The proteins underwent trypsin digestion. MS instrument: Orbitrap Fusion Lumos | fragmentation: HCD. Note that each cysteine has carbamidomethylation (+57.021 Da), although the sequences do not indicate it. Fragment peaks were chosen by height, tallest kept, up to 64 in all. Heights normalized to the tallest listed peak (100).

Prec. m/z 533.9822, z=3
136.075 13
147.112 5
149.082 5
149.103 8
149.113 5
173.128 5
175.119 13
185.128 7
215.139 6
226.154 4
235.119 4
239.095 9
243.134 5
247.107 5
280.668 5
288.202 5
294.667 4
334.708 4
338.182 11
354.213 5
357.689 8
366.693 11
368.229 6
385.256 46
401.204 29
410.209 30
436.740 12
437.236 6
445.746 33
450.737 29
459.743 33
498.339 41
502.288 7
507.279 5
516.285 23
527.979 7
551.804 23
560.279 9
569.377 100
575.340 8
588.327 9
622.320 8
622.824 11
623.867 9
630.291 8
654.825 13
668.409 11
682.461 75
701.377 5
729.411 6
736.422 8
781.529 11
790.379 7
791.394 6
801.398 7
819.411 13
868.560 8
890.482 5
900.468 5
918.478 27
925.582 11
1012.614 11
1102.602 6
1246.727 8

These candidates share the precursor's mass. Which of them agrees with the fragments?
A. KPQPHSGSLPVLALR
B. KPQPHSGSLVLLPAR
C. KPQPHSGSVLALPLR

Candidate C, KPQPHSGSVLALPLR.

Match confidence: confident
Assignments: 175.12 (y1 +R), 288.20 (y2 +L), 385.26 (y3 +P), 498.34 (y4 +L), 569.38 (y5 +A), 682.46 (y6 +L), 781.53 (y7 +V), 868.56 (y8 +S), 925.58 (y9 +G), 1012.61 (y10 +S), 575.34 (y11^2+ +H), 1246.73 (y12 +P), 623.87 (y12^2+), 736.42 (y14^2+ +PQ), 226.15 (b2 +KP), 354.21 (b3 +Q), 588.33 (b5 +PH), 294.67 (b5^2+), 338.18 (b6^2+ +S), 366.69 (b7^2+ +G), 819.41 (b8 +S), 410.21 (b8^2+), 918.48 (b9 +V), 459.74 (b9^2+), 516.29 (b10^2+ +L), 1102.60 (b11 +A), 551.80 (b11^2+), 368.23 (y3-17), 357.69 (b7-18^2+), 801.40 (b8-18), 401.20 (b8-18^2+), 900.47 (b9-18), 450.74 (b9-18^2+), 507.28 (b10-18^2+), 890.48 (a9), 527.98 (precursor-18^3+), 185.13 (int(LA)), 235.12 (int(PH))